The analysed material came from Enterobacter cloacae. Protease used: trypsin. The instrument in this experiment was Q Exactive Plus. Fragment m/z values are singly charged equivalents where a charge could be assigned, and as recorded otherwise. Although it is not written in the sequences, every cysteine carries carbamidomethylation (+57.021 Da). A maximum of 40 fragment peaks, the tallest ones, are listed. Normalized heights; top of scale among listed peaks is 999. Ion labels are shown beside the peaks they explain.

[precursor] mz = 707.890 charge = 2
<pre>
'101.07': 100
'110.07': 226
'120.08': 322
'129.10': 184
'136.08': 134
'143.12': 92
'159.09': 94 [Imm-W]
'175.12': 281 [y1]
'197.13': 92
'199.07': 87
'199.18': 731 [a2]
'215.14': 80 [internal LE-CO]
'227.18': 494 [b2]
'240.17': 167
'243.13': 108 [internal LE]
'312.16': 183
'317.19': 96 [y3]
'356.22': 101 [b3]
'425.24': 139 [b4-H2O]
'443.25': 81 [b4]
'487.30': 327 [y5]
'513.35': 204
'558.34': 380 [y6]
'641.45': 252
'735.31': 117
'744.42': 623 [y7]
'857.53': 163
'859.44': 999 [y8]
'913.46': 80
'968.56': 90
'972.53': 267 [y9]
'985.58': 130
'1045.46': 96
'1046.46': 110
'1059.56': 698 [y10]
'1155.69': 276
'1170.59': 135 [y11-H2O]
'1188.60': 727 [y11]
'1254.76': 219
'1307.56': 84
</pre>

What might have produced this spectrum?
* LLESIDWAGLAAR (prob. 99%)